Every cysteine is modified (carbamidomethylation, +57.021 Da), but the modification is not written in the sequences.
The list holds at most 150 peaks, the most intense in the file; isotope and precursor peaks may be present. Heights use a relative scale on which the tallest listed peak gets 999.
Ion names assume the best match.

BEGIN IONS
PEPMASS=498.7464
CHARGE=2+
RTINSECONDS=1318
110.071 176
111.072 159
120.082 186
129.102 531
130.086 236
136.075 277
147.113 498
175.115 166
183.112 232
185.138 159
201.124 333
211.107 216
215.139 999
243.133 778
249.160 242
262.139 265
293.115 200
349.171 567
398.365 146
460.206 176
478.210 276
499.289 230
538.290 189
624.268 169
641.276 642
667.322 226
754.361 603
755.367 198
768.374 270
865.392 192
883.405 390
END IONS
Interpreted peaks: 147.113 y1, 262.139 y2, 349.171 y3, 478.210 y4, 641.276 y5, 754.361 y6, 883.405 y7, 243.133 b2, 129.102 y1-H2O, 130.086 y1-NH3, 460.206 y4-H2O, 865.392 y7-H2O, 215.139 a2, 293.115 int(YE), 136.075 Y immonium, 755.367 y6 M+1
Ranked matches:
  IEIYESDK: 0.99
Modifications: none
Molecular formula: C44H69N9O17
Matched intensity: 69%
Cleavages seen: 7 of 7
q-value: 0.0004
Measured neutral mass: 995.478 Da
Order taken from the database: none

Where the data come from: The sample: organism: Plasmodium falciparum. The peptides result from digestion with trypsin. Ions fragmented via HCD.